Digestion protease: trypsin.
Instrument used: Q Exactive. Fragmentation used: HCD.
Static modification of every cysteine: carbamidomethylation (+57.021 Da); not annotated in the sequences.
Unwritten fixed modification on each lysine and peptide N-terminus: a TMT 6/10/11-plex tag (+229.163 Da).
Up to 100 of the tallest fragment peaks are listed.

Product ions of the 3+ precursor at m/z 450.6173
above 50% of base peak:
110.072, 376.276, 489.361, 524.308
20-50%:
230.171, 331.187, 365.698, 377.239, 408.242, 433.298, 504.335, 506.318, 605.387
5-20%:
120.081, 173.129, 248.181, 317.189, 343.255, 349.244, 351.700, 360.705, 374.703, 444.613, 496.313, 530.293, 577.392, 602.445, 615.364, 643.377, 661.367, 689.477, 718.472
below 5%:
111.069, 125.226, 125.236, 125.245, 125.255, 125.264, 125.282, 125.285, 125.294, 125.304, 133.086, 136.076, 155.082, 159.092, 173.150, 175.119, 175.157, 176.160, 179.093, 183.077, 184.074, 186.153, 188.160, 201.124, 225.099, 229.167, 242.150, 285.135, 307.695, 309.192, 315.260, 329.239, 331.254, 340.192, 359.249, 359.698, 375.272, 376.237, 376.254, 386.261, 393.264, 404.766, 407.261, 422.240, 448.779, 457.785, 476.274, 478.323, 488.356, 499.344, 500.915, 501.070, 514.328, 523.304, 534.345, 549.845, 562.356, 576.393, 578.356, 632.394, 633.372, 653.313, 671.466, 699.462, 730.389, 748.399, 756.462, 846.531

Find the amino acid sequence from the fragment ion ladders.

Neutral precursor mass: 1348.830 Da, from m/z 450.6173 at charge 3+.

y series | from C-terminus | start H2O + H+ (19.018):
y1 376.276: +357.258 = K(+229.16)
y2 489.361: +113.085 = L/I
y3 602.445: +113.084 = L/I
y4 689.477: +87.032 = S
From the last y ion up to MH+: 660.36 = an unread stretch

Stepping through the b ions from the N-terminus, beginning from a proton (1.007):
b1 377.239: +376.232 = F with the terminal +229.16
b2 524.308: +147.069 = F
b3 661.367: +137.059 = H
b4 748.399: +87.032 = S
How far from the last b ion to MH+ minus water? 583.43 = an unread stretch

Matched to FFHSLLK, 1348.827 Da calc. The mass differences alone cannot distinguish L from I.

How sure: very strong
Explained peaks: 110.07: immonium H, 120.08: immonium F, 173.13: int(SL-CO), 201.12: int(SL), 225.10: int(HS), 230.17: cleaved tag, 285.14: int(FH), 331.19: b3²⁺, 349.24: a1, 359.25: y1-NH3, 365.70: b4-H2O²⁺, 374.70: b4²⁺, 376.28: y1, 377.24: b1, 404.77: y5-H2O²⁺, 422.24: b5-H2O²⁺, 444.61: parent-H2O³⁺, 489.36: y2, 496.31: a2, 524.31: b2, 602.45: y3, 633.37: a3, 661.37: b3, 671.47: y4-H2O, 689.48: y4, 730.39: b4-H2O, 748.40: b4